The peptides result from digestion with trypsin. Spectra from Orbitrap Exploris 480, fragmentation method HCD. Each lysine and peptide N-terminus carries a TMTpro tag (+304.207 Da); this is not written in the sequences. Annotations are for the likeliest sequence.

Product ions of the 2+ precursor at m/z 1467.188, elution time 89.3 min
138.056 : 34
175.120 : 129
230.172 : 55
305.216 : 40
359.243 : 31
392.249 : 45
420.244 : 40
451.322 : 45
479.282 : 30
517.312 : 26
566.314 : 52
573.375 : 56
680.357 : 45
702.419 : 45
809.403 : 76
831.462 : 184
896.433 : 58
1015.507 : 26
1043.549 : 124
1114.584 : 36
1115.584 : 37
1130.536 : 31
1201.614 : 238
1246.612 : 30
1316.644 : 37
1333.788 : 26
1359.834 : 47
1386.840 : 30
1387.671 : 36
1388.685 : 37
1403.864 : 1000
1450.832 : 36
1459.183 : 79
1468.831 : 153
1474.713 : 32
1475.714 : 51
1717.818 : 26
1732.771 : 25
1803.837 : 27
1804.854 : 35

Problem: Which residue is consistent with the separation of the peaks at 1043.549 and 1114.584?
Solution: The two peaks differ by 71.035; this matches alanine (A), residue mass 71.037.

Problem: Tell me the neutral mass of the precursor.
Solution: Taking the proton mass 1.00728 off the m/z and then multiplying by 2 gives 2932.361 Da.

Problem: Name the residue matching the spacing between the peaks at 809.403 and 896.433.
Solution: Gap: 87.030 | Match: serine (S) | Residue mass: 87.032

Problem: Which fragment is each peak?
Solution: y1 (175.120) | y3 (359.243) | y5 (573.375) | y6 (702.419) | y7 (831.462) | y9 (1043.549) | y10 (1114.584) | y11 (1201.614) | y12 (1316.644) | y13 (1387.671) | y14 (1474.713) | y17 (1803.837) | b1 (392.249) | b2 (479.282) | b3 (566.314) | b4 (680.357) | b5 (809.403) | b6 (896.433) | b8 (1130.536) | b14 (1732.771) | intact tag (305.216) | y10+i (1115.584) | y13+i (1388.685) | y14+i (1475.714) | y17+i (1804.854)

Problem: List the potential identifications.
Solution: SSSNESFSSNQSADSAPDEETLALR 0.99

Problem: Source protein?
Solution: Uncharacterized protein KIAA0513 (Kiaa0513, Q8R0A7), residues 72 to 96 (not unique: other genes encoding it, 1).